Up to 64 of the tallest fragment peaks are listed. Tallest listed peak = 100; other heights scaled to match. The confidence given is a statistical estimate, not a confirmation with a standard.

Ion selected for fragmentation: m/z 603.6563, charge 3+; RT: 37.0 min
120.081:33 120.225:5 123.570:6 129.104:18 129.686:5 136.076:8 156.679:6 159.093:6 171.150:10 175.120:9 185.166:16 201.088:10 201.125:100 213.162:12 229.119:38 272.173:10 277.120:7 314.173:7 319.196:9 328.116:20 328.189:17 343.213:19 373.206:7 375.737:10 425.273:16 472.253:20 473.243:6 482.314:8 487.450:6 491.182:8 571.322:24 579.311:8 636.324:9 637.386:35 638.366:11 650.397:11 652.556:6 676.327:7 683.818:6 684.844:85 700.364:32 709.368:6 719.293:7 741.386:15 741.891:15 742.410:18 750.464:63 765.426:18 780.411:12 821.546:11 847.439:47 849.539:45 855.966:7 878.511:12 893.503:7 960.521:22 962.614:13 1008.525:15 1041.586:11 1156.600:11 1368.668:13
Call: DIVLPDDYLDFSLRK
Match probability: 99%
Monoisotopic mass: 1807.9356 Da; Error: +6.3 ppm; Share of listed intensity explained: 43%; Cleavages seen: 9 of 14; Precursor neutral mass: 1807.947 Da
Fragment matches: 120.081 [Imm-F] | 129.104 [y1-18] | 136.076 [Imm-Y] | 201.125 [a2] | 229.119 [b2] | 328.116 [internal PDD] | 328.189 [b3] | 636.324 [y10^2+] | 650.397 [y5] | 676.327 [y11-17^2+] | 684.844 [y11^2+] | 719.293 [internal PDDYLD] | 741.386 [y12^2+] | 741.891 [y12^2+ iso1] | 765.426 [y6] | 878.511 [y7] | 1041.586 [y8] | 1156.600 [y9] | 1368.668 [y11]
Probably mixed in: RQLAPAIVLFEVEAPR (3+), giving 175.120 [y1] | 272.173 [y2] | 472.253 [y4] | 571.322 [y5] | 700.364 [y6] | 750.464 [b7] | 960.521 [y8] | 962.614 [b9]

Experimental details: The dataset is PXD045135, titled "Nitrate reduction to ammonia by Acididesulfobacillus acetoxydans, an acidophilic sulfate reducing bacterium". The biological source of the sample is Acididesulfobacillus acetoxydans. Sample details: strain: DSM 29876; material: cells; medium: anoxic basal medium with glycerol and yeast extract; time: mid-exponential phase; treatment: nitrate as electron acceptor (20 mM nitrate). The peptides result from digestion with trypsin. Instrument = Orbitrap Exploris 480; fragmentation = HCD.